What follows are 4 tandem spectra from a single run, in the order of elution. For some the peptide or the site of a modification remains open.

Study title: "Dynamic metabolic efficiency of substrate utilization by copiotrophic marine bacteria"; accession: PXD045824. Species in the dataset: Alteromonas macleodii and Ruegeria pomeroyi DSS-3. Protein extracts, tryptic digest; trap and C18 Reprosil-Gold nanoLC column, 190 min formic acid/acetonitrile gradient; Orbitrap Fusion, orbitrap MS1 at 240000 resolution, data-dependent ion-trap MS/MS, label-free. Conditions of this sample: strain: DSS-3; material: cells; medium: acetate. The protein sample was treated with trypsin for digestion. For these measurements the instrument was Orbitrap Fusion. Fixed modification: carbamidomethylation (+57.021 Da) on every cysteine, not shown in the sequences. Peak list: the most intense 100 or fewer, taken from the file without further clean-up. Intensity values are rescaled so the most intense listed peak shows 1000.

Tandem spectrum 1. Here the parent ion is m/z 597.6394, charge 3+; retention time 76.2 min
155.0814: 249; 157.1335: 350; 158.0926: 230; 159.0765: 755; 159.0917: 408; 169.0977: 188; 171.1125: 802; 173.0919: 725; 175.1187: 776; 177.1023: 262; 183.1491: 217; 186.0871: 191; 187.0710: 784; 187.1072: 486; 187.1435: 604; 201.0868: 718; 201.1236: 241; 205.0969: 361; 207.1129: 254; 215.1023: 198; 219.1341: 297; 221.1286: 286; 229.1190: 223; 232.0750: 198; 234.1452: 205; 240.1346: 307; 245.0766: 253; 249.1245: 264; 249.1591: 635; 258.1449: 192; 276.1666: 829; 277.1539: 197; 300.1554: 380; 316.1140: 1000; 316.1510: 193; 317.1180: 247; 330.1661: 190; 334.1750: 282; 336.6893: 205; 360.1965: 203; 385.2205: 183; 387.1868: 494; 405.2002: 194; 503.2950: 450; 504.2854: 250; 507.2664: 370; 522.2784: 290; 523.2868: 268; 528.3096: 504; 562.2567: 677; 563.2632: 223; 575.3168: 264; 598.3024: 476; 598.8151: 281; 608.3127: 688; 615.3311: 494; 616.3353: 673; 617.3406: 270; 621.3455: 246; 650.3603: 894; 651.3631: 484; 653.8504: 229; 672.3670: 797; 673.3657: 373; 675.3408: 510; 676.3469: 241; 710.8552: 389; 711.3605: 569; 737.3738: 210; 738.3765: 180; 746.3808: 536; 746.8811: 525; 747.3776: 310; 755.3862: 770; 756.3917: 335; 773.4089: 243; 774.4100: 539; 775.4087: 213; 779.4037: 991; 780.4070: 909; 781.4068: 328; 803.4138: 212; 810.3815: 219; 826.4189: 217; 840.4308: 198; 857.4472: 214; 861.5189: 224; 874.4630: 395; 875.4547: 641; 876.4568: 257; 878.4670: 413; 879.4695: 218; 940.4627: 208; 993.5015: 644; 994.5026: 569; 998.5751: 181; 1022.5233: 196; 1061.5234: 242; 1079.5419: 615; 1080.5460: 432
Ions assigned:
* 175.1187 = y1 +R
* 562.2567 = y5
* 675.3408 = y6 +I
* 277.1539 = b2 +LY
* 840.4308 = b8
* 158.0926 = y1-17
* 249.1591 = a2
* 563.2632 = y5 isotope
* 676.3469 = y6 isotope
Potential peptides:
1. LYAAHGVQFQISNEGR with an M+1 precursor | 0.75
2. other | 0.25

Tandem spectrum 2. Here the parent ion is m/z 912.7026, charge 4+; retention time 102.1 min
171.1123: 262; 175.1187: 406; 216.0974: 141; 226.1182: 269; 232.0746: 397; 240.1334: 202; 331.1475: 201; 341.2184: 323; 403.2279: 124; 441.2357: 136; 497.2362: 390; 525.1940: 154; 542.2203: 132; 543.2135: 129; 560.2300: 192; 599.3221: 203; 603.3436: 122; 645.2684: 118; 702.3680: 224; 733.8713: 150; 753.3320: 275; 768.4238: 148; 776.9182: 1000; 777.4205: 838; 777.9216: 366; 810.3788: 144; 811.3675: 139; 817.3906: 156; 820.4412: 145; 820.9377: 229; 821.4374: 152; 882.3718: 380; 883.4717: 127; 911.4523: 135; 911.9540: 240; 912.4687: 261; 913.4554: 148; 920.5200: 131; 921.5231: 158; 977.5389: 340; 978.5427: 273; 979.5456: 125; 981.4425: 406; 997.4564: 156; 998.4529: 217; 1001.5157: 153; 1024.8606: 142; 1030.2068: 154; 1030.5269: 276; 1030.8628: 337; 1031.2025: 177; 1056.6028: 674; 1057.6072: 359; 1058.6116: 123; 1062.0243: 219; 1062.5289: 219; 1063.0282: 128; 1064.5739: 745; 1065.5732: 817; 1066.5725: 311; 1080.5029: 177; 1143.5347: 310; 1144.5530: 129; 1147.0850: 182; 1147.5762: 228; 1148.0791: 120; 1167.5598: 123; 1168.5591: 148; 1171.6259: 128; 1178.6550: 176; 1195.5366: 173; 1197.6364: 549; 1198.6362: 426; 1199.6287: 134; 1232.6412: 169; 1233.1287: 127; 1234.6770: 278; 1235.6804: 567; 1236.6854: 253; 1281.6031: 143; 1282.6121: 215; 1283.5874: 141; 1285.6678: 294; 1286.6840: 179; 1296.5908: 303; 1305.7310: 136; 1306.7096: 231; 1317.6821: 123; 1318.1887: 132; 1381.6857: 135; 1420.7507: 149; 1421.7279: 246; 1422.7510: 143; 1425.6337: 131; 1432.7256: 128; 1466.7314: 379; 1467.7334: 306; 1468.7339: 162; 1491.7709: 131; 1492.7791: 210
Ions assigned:
* 175.1187 = y1 +R
* 702.3680 = y5
* 817.3906 = y6 +D
* 1001.5157 = y8 +AL
* 1197.6364 = y10 +PV
* 599.3221 = y10^2
* 1466.7314 = y13 +PGD
* 733.8713 = y13^2
* 1062.0243 = y20^2
* 1147.0850 = y22^2 +GL
* 1381.6857 = y27^2
* 1030.2068 = y30^3 +PQT
* 216.0974 = b2 +TN
* 560.2300 = b6
* 1168.5591 = b25^2
* 542.2203 = b6-18
* 1062.5289 = y20^2 isotope
* 1063.0282 = y20^2 2nd isotope
* 1198.6362 = y10 isotope
* 1467.7334 = y13 isotope
* 1468.7339 = y13 2nd isotope
Potential peptides:
1. TNDTGAPQTEGLGLGLGGEN(+0.98)GLKPGDPVALDQHYVR | 0.85
2. other | 0.15
Mass error: -1.4 ppm

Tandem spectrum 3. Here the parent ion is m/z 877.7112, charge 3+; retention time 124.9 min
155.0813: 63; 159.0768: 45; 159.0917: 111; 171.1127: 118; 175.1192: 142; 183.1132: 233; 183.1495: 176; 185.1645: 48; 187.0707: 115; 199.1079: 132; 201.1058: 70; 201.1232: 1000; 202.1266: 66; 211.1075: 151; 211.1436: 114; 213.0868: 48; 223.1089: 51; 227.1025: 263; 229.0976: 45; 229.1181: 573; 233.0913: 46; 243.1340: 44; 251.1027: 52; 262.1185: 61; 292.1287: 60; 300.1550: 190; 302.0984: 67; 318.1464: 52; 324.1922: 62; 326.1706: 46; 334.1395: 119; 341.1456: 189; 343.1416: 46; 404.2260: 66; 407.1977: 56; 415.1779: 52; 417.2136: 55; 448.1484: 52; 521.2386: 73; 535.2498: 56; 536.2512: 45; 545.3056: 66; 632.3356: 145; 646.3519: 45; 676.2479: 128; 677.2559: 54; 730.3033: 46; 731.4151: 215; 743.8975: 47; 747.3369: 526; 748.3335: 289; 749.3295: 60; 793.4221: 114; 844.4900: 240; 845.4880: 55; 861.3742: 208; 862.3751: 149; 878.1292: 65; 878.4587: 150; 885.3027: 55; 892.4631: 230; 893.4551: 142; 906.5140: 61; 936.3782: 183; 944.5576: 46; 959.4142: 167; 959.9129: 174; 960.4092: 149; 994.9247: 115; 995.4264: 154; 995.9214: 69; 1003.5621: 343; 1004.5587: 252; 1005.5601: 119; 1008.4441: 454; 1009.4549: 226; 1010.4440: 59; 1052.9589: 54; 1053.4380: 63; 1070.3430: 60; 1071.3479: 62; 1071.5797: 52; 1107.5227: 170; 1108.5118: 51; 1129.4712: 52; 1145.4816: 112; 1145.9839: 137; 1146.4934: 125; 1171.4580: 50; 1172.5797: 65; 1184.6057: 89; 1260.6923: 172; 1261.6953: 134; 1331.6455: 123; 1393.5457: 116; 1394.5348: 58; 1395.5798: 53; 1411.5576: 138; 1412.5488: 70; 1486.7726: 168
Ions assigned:
* 407.1977 = y3 +MEK
* 521.2386 = y4 +N
* 747.3369 = y6 +PE
* 861.3742 = y7 +N
* 1008.4441 = y8 +F
* 1107.5227 = y9 +V
* 959.4142 = y16^2
* 994.9247 = y17^2 +A
* 1145.4816 = y20^2 +GED
* 229.1181 = b2 +EV
* 1411.5576 = b13
* 730.3033 = y6-17
* 211.1075 = b2-18
* 324.1922 = b3-18
* 1393.5457 = b13-18
* 201.1232 = a2
* 300.1550 = int LGE
* 302.0984 = int GED
* 341.1456 = int NPE
* 343.1416 = int PMN
* 202.1266 = a2 isotope
* 748.3335 = y6 isotope
* 862.3751 = y7 isotope
* 959.9129 = y16^2 isotope
* 960.4092 = y16^2 2nd isotope
* 995.4264 = y17^2 isotope
* 995.9214 = y17^2 2nd isotope
* 1009.4549 = y8 isotope
* 1145.9839 = y20^2 isotope
* 1146.4934 = y20^2 2nd isotope
* 1412.5488 = b13 isotope
Potential peptides:
1. EVLGEDAPMNSMDLVFNPENMEK + a sodium ion in place of a proton (+21.982 Da) (site open) | 0.90

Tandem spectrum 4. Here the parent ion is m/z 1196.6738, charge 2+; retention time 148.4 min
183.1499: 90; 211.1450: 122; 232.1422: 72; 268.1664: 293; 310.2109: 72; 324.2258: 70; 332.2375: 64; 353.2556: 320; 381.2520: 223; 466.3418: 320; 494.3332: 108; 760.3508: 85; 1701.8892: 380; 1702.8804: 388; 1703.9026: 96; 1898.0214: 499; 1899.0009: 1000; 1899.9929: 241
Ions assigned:
* 232.1422 = y2 +GR
* 760.3508 = y8
* 1701.8892 = y17
* 1898.0214 = y19 +PV
* 268.1664 = b3 +LGP
* 381.2520 = b4 +L
* 494.3332 = b5 +L
* 353.2556 = a4
* 466.3418 = a5
* 183.1499 = int PL-28
* 211.1450 = int PL
* 1702.8804 = y17 isotope
Potential peptides:
1. LGPLLPVPFTLADLALVGEAGDGR with an M+1 precursor | 0.90